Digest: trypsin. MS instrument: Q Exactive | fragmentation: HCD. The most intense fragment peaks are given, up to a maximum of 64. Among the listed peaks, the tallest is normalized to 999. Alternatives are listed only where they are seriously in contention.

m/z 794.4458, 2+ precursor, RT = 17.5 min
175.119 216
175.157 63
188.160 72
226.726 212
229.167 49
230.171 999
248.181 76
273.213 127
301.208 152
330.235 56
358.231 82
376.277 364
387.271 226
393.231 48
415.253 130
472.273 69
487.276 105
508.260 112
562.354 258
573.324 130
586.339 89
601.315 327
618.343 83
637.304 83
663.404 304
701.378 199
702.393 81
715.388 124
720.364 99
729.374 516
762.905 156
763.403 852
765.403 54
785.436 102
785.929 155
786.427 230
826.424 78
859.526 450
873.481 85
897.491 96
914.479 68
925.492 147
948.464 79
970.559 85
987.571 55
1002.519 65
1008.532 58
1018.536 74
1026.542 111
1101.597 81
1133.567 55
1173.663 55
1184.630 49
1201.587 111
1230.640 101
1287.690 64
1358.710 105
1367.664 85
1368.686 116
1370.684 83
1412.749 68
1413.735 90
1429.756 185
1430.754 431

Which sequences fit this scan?
(tmt)-QEVEAQATDVLR
Assignment confidence: 0.99

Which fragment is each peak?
{"175.119": "y1", "387.271": "y3", "873.481": "y8", "1002.519": "y9", "1101.597": "y10", "1230.640": "y11", "358.231": "b1", "487.276": "b2", "586.339": "b3", "715.388": "b4", "786.427": "b5", "914.479": "b6", "1201.587": "b9", "1413.735": "b11", "330.235": "a1", "785.436": "prec-H2O^2+", "785.929": "prec-NH3^2+", "230.171": "tag ion"}

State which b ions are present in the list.
b1, b2, b3, b4, b5, b6, b9 and b11.

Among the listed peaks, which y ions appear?
y1, y3, y8, y9, y10 and y11.